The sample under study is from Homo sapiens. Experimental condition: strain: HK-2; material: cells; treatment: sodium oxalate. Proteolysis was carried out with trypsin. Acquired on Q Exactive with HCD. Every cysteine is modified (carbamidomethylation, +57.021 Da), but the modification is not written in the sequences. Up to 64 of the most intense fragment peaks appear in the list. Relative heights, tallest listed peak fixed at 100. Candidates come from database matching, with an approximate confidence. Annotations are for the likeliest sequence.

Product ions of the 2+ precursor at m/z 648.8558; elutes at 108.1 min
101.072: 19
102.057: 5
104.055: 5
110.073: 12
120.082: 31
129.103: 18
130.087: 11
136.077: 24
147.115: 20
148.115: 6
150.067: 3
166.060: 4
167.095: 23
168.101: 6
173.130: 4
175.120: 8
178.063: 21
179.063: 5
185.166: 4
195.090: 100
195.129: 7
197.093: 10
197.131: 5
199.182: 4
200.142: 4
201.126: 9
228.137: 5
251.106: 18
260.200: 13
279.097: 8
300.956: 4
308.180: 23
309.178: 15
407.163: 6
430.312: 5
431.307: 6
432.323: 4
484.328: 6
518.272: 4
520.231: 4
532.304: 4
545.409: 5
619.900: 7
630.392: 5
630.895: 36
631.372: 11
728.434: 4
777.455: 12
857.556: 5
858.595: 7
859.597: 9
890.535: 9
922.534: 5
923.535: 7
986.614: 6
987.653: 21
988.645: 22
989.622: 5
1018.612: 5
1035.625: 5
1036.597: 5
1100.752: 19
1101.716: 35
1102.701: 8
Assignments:
  147.115 y1 +K
  260.200 y2 +I
  630.392 y5 +QEL
  777.455 y6 +F
  890.535 y7 +I
  1018.612 y8 +Q
  279.097 b2 +DY
  407.163 b3 +Q
  520.231 b4 +I
  129.103 y1-H2O
  130.087 y1-NH3
  484.328 y4-H2O
  251.106 a2
  101.072 Q immonium
  102.057 E immonium
  120.082 F immonium
  136.077 Y immonium
Best match: DYQIFQELIK
ID confidence: firm
Competing matches: none in contention
PTMs: none; Formula: C61H93N13O18; Explained intensity: 29%; Bond coverage: 6 of 9; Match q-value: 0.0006; From protein: DNA-directed RNA polymerase I subunit RPA2 (POLR1B, Q9H9Y6); Position in protein: 261-270; Protein's organism: Homo sapiens; Precursor neutral mass: 1295.697 Da